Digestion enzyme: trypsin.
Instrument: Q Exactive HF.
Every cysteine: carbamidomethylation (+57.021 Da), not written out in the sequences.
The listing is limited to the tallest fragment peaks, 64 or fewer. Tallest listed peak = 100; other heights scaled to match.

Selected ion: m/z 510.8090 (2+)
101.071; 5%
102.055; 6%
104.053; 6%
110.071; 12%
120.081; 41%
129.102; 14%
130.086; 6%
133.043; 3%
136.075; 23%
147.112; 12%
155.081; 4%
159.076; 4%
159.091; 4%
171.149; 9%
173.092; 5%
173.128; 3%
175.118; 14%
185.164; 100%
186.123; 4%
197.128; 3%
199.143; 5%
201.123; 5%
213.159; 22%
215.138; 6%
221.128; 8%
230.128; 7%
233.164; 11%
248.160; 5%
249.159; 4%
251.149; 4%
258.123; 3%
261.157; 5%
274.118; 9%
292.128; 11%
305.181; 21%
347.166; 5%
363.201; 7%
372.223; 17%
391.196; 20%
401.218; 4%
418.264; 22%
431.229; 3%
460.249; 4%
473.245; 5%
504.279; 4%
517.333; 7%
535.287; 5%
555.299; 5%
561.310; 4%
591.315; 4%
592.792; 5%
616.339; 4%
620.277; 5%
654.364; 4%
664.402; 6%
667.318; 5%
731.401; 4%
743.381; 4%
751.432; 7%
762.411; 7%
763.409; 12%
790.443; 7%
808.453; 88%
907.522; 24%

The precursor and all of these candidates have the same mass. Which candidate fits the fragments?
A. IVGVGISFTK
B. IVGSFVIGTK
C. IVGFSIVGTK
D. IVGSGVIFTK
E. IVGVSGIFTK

Option B.

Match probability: 0.99
Labelled peaks: 120.081 imm. F, 129.102 y1-H2O, 130.086 y1-NH3, 147.112 y1, 159.076 GT internal, 185.164 a2, 213.159 b2, 248.160 y2, 274.118 GSF-H2O internal, 292.128 GSF internal, 305.181 y3, 391.196 VGSF internal, 418.264 y4, 504.279 b5, 517.333 y5, 664.402 y6, 751.432 y7, 790.443 y8-H2O, 808.453 y8, 907.522 y9